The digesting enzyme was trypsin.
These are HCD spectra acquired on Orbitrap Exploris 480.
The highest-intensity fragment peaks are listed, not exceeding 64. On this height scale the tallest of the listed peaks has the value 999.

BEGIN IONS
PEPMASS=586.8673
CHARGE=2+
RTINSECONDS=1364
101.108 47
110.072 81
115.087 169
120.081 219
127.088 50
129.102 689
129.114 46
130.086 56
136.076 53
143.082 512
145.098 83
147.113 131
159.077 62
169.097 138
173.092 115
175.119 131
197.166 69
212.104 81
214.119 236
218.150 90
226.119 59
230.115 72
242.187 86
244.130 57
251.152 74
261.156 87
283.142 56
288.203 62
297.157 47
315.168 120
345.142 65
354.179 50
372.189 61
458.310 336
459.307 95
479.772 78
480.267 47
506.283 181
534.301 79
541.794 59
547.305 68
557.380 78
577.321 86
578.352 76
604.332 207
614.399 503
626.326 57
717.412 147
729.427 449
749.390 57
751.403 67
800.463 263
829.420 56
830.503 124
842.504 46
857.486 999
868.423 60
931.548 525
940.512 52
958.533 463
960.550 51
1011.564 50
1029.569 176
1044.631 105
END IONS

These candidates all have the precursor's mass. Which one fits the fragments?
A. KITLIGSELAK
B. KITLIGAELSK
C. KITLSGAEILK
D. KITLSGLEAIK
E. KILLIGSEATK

A.

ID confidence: 0.99
Fragment annotation: 101.108 a1, 129.102 y1-H2O, 130.086 y1-NH3, 147.113 y1, 218.150 y2, 242.187 b2, 547.305 y5, 578.352 prec-NH3++, 604.332 y6, 717.412 y7, 830.503 y8, 842.504 b8, 931.548 y9, 1044.631 y10
Probable co-eluting peptide: AAATGADGVGLLR, 2+, precursor 586.33. Ions: 143.082 b2, 175.119 y1, 214.119 b3, 288.203 y2, 315.168 b4, 372.189 b5, 458.310 y4, 557.380 y5, 614.399 y6, 729.427 y7, 800.463 y8, 857.486 y9, 958.533 y10, 1029.569 y11